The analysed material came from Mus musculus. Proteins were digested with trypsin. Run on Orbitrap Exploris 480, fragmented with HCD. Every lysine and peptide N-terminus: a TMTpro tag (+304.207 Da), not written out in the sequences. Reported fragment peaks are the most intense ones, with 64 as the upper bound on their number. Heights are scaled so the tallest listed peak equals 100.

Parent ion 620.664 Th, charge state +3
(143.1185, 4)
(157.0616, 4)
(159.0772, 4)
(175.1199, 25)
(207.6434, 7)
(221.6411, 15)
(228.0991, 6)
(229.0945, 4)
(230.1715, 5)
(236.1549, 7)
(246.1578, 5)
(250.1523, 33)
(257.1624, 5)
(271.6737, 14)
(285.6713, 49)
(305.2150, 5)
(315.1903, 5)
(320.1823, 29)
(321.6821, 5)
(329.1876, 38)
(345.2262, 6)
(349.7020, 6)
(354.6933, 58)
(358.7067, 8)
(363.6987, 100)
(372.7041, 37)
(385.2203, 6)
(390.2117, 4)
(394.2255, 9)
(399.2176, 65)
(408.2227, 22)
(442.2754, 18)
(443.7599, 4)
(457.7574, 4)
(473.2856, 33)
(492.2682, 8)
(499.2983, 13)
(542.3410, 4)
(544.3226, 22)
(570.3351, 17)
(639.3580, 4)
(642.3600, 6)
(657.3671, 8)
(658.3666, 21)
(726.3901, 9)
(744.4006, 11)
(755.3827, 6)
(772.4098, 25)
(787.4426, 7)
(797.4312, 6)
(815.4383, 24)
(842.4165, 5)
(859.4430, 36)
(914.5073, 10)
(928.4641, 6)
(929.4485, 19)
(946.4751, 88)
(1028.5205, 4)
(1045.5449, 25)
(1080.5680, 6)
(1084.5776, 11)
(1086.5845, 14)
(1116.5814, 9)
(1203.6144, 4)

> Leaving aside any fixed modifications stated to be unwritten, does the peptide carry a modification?
Modifications to report: none.

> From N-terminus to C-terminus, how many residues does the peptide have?
17 residues.

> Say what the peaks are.
175.1199 y1, 345.2262 y3, 473.2856 y5, 544.3226 y6, 658.3666 y7, 772.4098 y8, 859.4430 y9, 946.4751 y10, 1045.5449 y11, 1116.5814 y12, 1203.6144 y13, 442.2754 b1, 221.6411 b1²⁺, 499.2983 b2, 250.1523 b2²⁺, 570.3351 b3, 285.6713 b3²⁺, 657.3671 b4, 329.1876 b4²⁺, 744.4006 b5, 372.7041 b5²⁺, 815.4383 b6, 408.2227 b6²⁺, 914.5073 b7, 457.7574 b7²⁺, 257.1624 y2-NH3, 755.3827 y8-NH3, 842.4165 y9-NH3, 928.4641 y10-H2O, 929.4485 y10-NH3, 1028.5205 y11-NH3, 639.3580 b4-H2O, 320.1823 b4-H2O²⁺, 726.3901 b5-H2O, 363.6987 b5-H2O²⁺, 797.4312 b6-H2O, 399.2176 b6-H2O²⁺, 492.2682 b8-H2O²⁺, 542.3410 a3, 787.4426 a6, 159.0772 internal AS, 229.0945 internal NN, 305.2150 cleaved tag

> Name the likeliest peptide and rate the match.
HGASSAVSSNNAGAAVR
Confidence in the match: very high

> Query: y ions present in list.
y1, y3, y5, y6, y7, y8, y9, y10, y11, y12 and y13.

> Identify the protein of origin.
V-set and transmembrane domain-containing protein 2B (Vstm2b, Q9JME9), residues 174 to 190.